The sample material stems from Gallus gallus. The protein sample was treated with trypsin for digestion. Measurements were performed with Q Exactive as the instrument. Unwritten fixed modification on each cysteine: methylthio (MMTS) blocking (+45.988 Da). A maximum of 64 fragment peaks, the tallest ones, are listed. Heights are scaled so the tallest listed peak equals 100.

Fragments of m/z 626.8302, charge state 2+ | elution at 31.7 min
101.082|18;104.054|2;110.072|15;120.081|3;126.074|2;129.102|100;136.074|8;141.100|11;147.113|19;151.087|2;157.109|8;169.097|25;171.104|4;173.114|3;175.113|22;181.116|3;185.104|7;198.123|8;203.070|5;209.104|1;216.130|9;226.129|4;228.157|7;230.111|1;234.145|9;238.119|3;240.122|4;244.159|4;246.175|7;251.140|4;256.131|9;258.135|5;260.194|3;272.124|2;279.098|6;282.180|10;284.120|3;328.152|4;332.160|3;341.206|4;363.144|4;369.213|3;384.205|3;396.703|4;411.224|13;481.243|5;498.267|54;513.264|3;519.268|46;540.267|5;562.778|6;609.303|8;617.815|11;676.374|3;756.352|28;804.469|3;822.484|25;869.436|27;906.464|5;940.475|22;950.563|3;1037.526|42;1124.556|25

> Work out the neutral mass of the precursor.
Taking the proton mass 1.00728 off the m/z and then multiplying by 2 gives 1251.646 Da.

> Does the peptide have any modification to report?
No.

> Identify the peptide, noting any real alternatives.
KSPALEEPPER
Confidence in the match: almost certain
Runners-up: none found

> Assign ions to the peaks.
498.267 [y4], 756.352 [y6], 869.436 [y7], 940.475 [y8], 1037.526 [y9], 519.268 [y9 2+], 1124.556 [y10], 562.778 [y10 2+], 157.109 [y1-H2O], 481.243 [y4-NH3], 609.303 [y5-H2O], 198.123 [b2-H2O], 169.097 [int PA], 238.119 [int SPA-H2O], 256.131 [int SPA], 282.180 [int PAL], 369.213 [int SPAL], 411.224 [int PALE], 540.267 [int PALEE]